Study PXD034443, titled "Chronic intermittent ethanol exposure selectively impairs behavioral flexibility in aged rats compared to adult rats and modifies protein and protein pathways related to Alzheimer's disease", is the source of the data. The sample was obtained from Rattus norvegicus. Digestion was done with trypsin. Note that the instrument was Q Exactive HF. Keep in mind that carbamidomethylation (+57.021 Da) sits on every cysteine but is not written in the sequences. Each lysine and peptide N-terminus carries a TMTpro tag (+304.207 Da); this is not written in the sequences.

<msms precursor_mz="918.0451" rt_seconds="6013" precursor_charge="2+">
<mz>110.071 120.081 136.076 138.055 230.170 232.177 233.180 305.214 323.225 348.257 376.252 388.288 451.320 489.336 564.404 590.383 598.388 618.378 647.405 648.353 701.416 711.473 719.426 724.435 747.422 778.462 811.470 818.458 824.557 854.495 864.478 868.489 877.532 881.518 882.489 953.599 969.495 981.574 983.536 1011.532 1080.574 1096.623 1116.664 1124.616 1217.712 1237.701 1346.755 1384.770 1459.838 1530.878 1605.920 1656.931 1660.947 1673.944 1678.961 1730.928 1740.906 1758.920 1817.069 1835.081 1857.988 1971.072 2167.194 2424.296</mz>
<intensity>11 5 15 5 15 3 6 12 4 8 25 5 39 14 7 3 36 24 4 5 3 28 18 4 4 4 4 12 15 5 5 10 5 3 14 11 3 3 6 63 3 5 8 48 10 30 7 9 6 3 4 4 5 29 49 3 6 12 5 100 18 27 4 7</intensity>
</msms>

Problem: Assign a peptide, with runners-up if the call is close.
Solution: ALETYEIIFK [99%]

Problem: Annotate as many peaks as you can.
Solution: precursor+ 1835.081, b6+ 1011.532, b7+ 1124.616, y1+ 451.320, y2+ 598.388, b8+ 1237.701, y3+ 711.473, b1+ 376.252, b3+ 618.378, b4+ 719.426, Y immonium 136.076, y4+ 824.557, b5+ 882.489, b2+ 489.336, tag ion 305.214, y5+ 953.599, y7+ 1217.712, b9+ 1384.770, y6+ 1116.664, a1+ 348.257, y8+ 1346.755, y9+ 1459.838, a6+ 983.536, b5-H2O+ 864.478, a5+ 854.495, a7+ 1096.623, F immonium 120.081, b4-H2O+ 701.416, a3+ 590.383

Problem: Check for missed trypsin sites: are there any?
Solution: Zero.

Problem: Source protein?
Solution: DOP1 leucine zipper like protein A (Dop1a, D4A0Y2), residues 83 to 92 (shared; other genes: 3).

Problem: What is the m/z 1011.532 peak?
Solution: That peak, m/z 1011.532, is b6+: the first 6 residues (ALETYE), charge 1+.

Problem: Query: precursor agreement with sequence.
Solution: Calculation gives m/z 918.0441, hence an error of +1.0 ppm.